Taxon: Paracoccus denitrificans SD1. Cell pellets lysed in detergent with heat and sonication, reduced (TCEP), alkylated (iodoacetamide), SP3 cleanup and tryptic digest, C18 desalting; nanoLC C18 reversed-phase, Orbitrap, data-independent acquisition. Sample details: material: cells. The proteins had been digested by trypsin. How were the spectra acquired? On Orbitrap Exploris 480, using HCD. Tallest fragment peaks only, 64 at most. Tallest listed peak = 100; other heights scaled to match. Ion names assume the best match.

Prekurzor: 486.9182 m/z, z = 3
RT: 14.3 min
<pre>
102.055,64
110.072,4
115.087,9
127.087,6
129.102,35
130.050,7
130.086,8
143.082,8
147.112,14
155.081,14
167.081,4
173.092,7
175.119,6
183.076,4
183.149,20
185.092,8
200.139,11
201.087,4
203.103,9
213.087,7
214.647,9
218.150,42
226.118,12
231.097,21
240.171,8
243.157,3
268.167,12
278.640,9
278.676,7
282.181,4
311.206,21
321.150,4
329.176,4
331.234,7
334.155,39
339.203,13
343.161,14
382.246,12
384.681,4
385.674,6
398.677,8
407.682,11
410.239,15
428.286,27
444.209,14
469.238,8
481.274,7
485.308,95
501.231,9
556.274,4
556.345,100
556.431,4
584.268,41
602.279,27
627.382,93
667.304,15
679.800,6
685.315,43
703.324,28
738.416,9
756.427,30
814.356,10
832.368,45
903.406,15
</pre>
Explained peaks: y1 = 147.112, y2 = 218.150, y3 = 331.234, y4 = 428.286, y4(2+) = 214.647, y5 = 485.308, y5(2+) = 243.157, y6 = 556.345, y6(2+) = 278.676, y7 = 627.382, y8 = 756.427, b2 = 200.139, b4 = 444.209, b5 = 501.231, b6 = 602.279, b7 = 703.324, b8 = 832.368, b9 = 903.406, y1-H2O = 129.102, y1-NH3 = 130.086, y8-H2O = 738.416, b6-H2O = 584.268, b7-H2O = 685.315, b7-H2O(2+) = 343.161, b8-H2O = 814.356, b8-H2O(2+) = 407.682, internal AA-CO = 115.087, internal GP-CO = 127.087, internal AA = 143.082, internal GP = 155.081, internal AE-CO = 173.092, internal AE-H2O = 183.076, internal TT-H2O = 185.092, internal AE = 201.087, internal TT = 203.103, internal TE-H2O = 213.087, internal AGP = 226.118, internal TE = 231.097, internal GPI = 268.167, internal PIA = 282.181, internal AGPI = 339.203, imm. E = 102.055
Peptide matches:
  KAEDGTTEAAGPIAK (99%)
Formula: C61H103N17O24; Share of listed intensity explained: 82%; Bond coverage: 12 of 14; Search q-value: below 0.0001; From protein: Aspartate--tRNA(Asp/Asn) ligase (aspS, A1B431); Position in protein: 361-375; Taxon: Paracoccus denitrificans; Residues the ladder does not order: K1-A2, E3-D4